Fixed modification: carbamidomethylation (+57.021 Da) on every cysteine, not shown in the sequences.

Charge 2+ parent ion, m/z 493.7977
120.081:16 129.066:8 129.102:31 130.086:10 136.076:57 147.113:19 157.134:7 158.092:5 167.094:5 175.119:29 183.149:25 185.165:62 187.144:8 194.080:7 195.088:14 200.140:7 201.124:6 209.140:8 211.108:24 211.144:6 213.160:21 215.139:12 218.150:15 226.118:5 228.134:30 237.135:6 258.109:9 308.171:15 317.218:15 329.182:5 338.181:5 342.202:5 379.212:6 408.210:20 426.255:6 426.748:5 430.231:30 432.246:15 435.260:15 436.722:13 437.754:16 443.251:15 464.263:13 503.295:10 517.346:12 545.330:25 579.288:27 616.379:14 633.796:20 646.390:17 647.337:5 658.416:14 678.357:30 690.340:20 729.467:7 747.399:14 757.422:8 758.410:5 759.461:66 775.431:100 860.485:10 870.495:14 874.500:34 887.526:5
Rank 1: VQTILDVAK
Match confidence: 0.99
Alternative assignments: none
Molecular formula: C44H79N11O14
Monoisotopic mass: 985.5808 Da
Error: +0.1 ppm
Explained intensity: 30%
Taxon: Dicentrarchus labrax
Assignments: y7 = 759.461, y1-H2O = 129.102, b2 = 228.134, y5 = 545.330, b2-NH3 = 211.108, y1 = 147.113, y3 = 317.218, y4 = 432.246, internal TILD = 443.251, y8-H2O^2+ = 435.260, y2 = 218.150, y6 = 658.416, y8-NH3 = 870.495, y1-NH3 = 130.086, a2 = 200.140, y2-NH3 = 201.124, b3 = 329.182, internal ILD = 342.202, y8 = 887.526

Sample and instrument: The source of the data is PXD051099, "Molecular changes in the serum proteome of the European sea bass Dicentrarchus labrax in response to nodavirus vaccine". Derived from Dicentrarchus labrax. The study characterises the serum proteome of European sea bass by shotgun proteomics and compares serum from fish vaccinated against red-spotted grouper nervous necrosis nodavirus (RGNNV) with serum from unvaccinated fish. Digestion: trypsin. Instrument = Orbitrap Exploris 480.